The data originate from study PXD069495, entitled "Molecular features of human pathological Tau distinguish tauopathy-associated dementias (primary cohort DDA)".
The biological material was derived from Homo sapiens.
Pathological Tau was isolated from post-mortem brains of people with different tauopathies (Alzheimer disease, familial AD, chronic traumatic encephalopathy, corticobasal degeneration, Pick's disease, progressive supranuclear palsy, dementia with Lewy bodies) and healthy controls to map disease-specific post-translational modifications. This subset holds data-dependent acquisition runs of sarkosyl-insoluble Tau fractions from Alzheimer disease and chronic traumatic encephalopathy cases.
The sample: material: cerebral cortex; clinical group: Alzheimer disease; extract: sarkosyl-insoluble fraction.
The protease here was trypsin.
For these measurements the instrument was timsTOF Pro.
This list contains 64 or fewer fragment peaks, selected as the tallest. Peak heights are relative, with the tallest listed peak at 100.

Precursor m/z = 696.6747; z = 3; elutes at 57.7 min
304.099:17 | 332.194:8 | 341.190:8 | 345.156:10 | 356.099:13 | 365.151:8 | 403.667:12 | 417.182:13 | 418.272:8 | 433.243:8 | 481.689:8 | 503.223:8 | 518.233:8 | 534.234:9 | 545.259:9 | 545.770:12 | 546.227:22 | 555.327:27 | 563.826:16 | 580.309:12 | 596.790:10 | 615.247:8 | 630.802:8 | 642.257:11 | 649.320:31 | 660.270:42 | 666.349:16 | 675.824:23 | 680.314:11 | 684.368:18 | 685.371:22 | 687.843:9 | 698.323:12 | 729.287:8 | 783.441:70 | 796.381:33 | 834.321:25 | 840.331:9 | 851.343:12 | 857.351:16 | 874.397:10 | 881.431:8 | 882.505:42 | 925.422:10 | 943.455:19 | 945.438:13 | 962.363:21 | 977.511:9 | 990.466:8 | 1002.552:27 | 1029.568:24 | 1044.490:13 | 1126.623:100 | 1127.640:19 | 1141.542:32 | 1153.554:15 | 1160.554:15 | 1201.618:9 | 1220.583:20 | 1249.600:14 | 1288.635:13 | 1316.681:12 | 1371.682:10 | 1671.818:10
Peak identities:
341.19  y3
555.33  y5
684.37  y6
783.44  y7
882.51  y8
1029.57  y9
1126.62  y10
563.83  y10 2+
1671.82  y14
304.10  b2
417.18  b3
546.23  b4
660.27  b5
834.32  b6
962.36  b7
666.35  y6-H2O
433.24  y8-NH3 2+
642.26  b5-H2O
518.23  a4
Candidate sequences:
  C[Propionamide]ELENC[Propionamide]QPFVVETLHGK, 99%
Mods: propionamide on C1 and propionamide on C6
Theoretical neutral mass: 2086.9816 Da
Cleavages seen: 12 of 16
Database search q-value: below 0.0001
Source protein: Amidophosphoribosyltransferase (PPAT, Q06203)
Species: Homo sapiens
Stretches of unproven order: C1-E2, T13-L14, H15-K17